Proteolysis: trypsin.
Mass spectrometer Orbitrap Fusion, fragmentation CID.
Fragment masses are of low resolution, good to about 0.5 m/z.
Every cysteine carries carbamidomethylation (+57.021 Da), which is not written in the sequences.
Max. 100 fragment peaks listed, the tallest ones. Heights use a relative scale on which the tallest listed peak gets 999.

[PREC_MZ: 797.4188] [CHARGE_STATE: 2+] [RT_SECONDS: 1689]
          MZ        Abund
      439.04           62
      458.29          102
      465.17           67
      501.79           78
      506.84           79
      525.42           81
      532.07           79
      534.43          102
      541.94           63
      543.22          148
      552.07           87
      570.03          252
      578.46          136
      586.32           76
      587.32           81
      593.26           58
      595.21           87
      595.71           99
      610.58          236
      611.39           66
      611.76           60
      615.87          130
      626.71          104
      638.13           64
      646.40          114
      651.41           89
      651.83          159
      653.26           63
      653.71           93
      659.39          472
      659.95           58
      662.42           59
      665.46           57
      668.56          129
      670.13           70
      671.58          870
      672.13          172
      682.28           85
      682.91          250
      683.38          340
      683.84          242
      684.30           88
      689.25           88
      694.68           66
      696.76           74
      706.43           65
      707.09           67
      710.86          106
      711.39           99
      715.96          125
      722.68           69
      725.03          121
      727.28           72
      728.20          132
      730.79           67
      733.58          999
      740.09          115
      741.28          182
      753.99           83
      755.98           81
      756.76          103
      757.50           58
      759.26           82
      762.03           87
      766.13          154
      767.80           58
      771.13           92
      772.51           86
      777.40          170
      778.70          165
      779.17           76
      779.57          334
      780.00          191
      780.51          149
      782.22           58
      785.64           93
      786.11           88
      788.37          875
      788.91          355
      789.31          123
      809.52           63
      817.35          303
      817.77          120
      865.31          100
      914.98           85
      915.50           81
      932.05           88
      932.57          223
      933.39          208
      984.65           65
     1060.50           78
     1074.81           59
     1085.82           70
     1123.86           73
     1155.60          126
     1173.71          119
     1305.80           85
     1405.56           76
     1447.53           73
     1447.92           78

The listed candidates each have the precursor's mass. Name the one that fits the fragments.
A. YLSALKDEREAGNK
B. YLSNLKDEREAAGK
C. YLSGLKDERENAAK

C (YLSGLKDERENAAK).

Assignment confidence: 99%
Annotation: 817.35 -> y7; 932.57 -> y8; 1060.50 -> y9; 1173.71 -> y10; 615.87 -> y11++; 659.39 -> y12++; 534.43 -> b5; 662.42 -> b6; 777.40 -> b7; 1305.80 -> b11; 1447.53 -> b13; 1155.60 -> y10-H2O; 788.37 -> prec-H2O++